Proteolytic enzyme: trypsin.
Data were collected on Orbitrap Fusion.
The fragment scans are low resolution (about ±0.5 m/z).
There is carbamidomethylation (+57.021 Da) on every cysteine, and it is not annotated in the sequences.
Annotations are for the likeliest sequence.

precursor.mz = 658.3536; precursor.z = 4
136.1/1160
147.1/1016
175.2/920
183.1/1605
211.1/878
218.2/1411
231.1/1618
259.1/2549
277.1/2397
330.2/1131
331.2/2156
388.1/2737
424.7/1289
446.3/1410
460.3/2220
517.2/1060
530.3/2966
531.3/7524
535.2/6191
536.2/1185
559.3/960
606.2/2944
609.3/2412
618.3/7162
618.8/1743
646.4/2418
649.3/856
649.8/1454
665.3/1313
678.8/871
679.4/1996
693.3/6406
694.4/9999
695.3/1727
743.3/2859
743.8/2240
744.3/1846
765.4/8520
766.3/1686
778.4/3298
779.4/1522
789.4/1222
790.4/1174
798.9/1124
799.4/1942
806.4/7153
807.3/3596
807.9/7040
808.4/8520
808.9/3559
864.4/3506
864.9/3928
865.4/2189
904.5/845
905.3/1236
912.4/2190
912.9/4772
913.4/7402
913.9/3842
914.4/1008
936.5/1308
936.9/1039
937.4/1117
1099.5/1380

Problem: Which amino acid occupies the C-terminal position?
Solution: Arginine (R)

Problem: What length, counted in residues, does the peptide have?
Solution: Number of residues: 22.

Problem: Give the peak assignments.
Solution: [(175.2, "y1"), (446.3, "y4"), (559.3, "y5"), (646.4, "y6"), (1099.5, "y10"), (678.8, "y12^2"), (743.3, "y13^2"), (808.4, "y14^2"), (864.9, "y15^2"), (913.4, "y16^2"), (609.3, "y16^3"), (530.3, "b4"), (693.3, "b5"), (806.4, "b6"), (936.5, "b15^2"), (789.4, "b6-NH3"), (665.3, "a5"), (136.1, "imm Y"), (807.3, "b6 13C")]

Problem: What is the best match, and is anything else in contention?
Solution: {"FRPEYLPLEETRPNELSLGTLR": 0.99}

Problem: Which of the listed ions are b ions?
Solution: b4, b5, b6 and b15.

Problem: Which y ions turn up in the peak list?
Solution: y1, y4, y5, y6, y10, y12, y13, y14, y15 and y16.

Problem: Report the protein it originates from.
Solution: von Willebrand factor, type A (Tery_3147, Q10ZP7), residues 254 to 275.